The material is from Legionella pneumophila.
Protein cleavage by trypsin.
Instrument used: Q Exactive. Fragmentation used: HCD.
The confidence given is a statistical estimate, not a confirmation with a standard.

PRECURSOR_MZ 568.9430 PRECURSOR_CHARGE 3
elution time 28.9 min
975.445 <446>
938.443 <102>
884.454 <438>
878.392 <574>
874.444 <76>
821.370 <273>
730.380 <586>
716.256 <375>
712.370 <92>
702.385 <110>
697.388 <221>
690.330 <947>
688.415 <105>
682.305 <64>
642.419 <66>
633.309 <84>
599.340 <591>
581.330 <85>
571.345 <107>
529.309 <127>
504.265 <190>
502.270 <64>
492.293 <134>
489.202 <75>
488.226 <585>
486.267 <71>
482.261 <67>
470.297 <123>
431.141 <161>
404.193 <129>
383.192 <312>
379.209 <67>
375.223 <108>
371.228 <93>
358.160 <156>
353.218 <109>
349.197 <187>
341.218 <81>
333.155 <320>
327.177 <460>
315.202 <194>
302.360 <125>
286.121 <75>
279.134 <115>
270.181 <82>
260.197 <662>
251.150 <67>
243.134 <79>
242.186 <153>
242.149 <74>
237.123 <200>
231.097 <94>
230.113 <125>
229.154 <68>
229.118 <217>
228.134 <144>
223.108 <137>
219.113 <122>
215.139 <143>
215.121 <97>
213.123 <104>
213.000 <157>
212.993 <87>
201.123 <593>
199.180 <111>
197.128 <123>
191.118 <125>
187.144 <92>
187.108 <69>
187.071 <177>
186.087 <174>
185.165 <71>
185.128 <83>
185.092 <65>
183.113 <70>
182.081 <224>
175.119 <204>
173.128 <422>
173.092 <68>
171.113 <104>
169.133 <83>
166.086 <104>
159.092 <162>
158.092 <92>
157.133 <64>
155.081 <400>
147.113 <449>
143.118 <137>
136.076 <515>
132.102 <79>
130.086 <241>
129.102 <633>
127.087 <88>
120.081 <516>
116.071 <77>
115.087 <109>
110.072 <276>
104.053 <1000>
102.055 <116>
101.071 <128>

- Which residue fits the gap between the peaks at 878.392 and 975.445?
  A difference of 97.053 is observed; it matches proline (P), residue mass 97.053.

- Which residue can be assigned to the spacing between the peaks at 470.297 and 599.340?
  Spacing 129.043 -> glutamate (E), residue mass 129.043.

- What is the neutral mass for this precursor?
  A neutral mass of 1703.807 Da follows from (m/z − 1.00728) × 3.

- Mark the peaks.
  - y1, 147.11
- y2, 260.20
- y3, 375.22
- y4, 504.27
- y5, 633.31
- y6, 690.33
- y7, 821.37
- y8, 878.39
- y9, 975.45
- y9 2+, 488.23
- b2, 242.19
- b3, 371.23
- b4, 470.30
- b5, 599.34
- b6, 730.38
- b8, 884.45
- y1-H2O, 129.10
- y1-NH3, 130.09
- b3-H2O, 353.22
- b5-H2O, 581.33
- b6-H2O, 712.37
- a5, 571.35
- a6, 702.39
- internal-MPG, 286.12
- internal-EVE, 358.16
- internal-GEED, 431.14
- internal-EVEM, 489.20
- Imm-E, 102.06
- Imm-M, 104.05

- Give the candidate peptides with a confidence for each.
  KIEVEMPGMGEEDIK
How sure: 99%

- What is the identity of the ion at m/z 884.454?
  The ion b8 accounts for m/z 884.454: the first 8 residues (KIEVEMPG), charge 1+.

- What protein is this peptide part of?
  Hsp20/alpha crystallin family protein (JBK99_03280, A0A128WWB4), residues 68 to 82; the same sequence is also encoded elsewhere (other genes: 3).

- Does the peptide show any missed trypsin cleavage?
  The enzyme failed to cut after K1, giving a count of 1.